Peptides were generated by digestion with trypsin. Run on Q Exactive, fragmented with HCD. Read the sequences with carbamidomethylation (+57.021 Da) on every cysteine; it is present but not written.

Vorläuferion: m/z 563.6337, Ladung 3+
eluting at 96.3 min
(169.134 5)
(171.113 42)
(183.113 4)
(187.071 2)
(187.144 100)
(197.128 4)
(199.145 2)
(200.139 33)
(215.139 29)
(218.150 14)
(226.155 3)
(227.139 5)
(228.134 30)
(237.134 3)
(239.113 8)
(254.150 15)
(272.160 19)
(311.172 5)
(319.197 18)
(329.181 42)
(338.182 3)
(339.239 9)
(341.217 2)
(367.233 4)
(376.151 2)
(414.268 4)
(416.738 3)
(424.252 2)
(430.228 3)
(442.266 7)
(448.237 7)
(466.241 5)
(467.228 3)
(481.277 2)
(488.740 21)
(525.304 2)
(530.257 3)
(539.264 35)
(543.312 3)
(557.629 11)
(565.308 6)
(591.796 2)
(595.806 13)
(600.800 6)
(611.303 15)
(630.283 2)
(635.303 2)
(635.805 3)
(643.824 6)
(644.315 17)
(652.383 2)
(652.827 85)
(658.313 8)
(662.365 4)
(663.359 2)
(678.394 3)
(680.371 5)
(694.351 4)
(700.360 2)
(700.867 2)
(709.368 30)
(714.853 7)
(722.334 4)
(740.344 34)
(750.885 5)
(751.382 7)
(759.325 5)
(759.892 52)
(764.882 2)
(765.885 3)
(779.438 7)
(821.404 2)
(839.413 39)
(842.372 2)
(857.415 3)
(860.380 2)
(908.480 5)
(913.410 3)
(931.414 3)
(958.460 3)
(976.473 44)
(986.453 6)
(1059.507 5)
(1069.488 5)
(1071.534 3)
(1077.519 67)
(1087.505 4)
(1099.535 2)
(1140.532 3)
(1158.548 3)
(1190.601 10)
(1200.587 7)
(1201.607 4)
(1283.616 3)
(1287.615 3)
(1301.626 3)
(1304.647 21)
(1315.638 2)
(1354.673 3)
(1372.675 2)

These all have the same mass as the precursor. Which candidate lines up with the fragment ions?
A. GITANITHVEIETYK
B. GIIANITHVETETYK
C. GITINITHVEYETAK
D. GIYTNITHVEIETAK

C

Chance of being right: 0.99
Interpreted peaks: y2 (218.150) | y3 (319.197) | y4 (448.237) | y5 (611.303) | y6 (740.344) | y7 (839.413) | y8 (976.473) | y8++ (488.740) | y9 (1077.519) | y9++ (539.264) | y10 (1190.601) | y10++ (595.806) | y11 (1304.647) | y11++ (652.827) | y12++ (709.368) | y13++ (759.892) | b2 (171.113) | b3 (272.160) | y2-H2O (200.139) | y4-H2O (430.228) | y6-H2O (722.334) | y7-H2O (821.404) | y8-H2O (958.460) | y9-H2O (1059.507) | y9-H2O++ (530.257) | y11-NH3 (1287.615) | y11-H2O++ (643.824) | y11-NH3++ (644.315) | y12-H2O++ (700.360) | y13-H2O++ (750.885) | y13-NH3++ (751.382) | b3-H2O (254.150) | b4-H2O (367.233) | b5-H2O (481.277) | b8-H2O++ (416.738) | precursor-H2O+++ (557.629) | int. IT-CO (187.144) | int. IT-H2O (197.128) | int. IT (215.139) | int. IN (228.134) | int. HV (237.134) | int. TH (239.113) | int. TIN-H2O (311.172) | int. TIN (329.181) | int. THV (338.182) | int. INI (341.217) | int. ITIN (442.266) | int. NITH (466.241) | y12-H2O++ M+1 (700.867)